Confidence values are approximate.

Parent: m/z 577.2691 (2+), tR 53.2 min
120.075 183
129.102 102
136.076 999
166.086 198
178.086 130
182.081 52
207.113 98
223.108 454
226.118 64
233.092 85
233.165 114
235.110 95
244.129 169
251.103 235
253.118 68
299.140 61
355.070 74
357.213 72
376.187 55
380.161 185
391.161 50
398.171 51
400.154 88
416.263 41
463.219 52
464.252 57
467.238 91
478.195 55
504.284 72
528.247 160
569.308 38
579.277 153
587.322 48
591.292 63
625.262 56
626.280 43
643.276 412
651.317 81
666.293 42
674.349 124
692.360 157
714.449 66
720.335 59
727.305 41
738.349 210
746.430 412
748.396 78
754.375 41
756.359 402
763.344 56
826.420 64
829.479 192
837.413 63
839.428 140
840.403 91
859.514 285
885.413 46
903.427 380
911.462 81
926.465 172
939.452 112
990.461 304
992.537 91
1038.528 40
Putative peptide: YSFLDKM[Oxidation]SF
Estimated confidence: 0.99
Formula: C54H76N10O16S; Mass error: +6.5 ppm; Matched intensity: 65%; Backbone bonds with an ion: 8 of 8; Species: Homo sapiens; Order not shown by the fragments: none
Labelled peaks: 136.076 imm(Y); 223.108 a2; 643.276 y5; 756.359 y6; 903.427 y7; 990.461 y8; 251.103 b2; 738.349 y6-H2O; 166.086 y1; 380.161 b3-H2O; 926.465 y8-CH4SO; 244.129 DK internal; 528.247 y4; 692.360 y6-CH4SO; 579.277 y5-CH4SO; 839.428 y7-CH4SO; 235.110 y2-H2O; 400.154 y3; 233.092 b2-H2O; 504.284 FLDK internal; 357.213 LDK internal; 253.118 y2; 837.413 b7-CH4SO; 464.252 y4-CH4SO; 625.262 y5-H2O; 376.187 FLD internal; 478.195 DKM[Oxidation]S internal; 463.219 SFLD internal; 398.171 b3; 885.413 y7-H2O; 626.280 b5; 754.375 b6

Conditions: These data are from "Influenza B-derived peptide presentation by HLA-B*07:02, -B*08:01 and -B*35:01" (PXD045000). This one is from Homo sapiens. The sample: strain: C1R.B*35:01; material: B-lymphoblastoid cells; genotype: transfected with HLA-B*35:01; treatment: uninfected; extract: HLA class I peptides immunopurified with W6/32 antibody; fraction: pool 4. Take into account that no protease digestion was applied to these peptides. Mass spectrometer used: Q Exactive.